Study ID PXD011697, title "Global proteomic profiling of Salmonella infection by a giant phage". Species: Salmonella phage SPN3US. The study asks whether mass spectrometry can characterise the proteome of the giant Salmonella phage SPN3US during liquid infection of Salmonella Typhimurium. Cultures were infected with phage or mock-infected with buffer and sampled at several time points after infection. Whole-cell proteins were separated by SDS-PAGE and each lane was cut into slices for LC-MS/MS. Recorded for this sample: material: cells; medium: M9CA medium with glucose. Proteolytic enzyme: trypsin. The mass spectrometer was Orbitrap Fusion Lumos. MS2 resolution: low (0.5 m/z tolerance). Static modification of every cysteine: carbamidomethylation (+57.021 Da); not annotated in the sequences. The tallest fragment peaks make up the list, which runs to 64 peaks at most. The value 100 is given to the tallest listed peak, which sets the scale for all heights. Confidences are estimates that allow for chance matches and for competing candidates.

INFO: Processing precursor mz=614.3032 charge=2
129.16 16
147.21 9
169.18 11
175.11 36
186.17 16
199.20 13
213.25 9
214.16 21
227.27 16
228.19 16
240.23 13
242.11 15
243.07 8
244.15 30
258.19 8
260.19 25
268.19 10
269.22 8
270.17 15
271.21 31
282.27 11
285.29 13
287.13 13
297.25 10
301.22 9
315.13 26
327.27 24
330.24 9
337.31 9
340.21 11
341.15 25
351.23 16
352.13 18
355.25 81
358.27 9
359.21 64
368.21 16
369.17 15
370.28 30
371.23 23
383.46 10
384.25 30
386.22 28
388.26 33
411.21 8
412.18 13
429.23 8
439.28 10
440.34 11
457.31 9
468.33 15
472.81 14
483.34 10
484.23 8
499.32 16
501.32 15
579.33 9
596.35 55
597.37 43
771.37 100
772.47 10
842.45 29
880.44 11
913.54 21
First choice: AGDAAAPSLDPSR
Probability: 99%
Molecular formula: C50H82N16O20 | Theoretical neutral mass: 1226.5891 Da | Mass error: +2.2 ppm | Matched intensity: 34% | Cleavages seen: 7 of 12 | Neutral mass: 1226.592 Da
Interpreted peaks: 175.11 -> y1 | 359.21 -> y3 | 771.37 -> y7 | 842.45 -> y8 | 913.54 -> y9 | 129.16 -> b2 | 244.15 -> b3 | 315.13 -> b4 | 386.22 -> b5 | 341.15 -> y3-H2O | 368.21 -> b5-H2O | 439.28 -> b6-H2O | 287.13 -> a4 | 358.27 -> a5 | 772.47 -> y7 isotope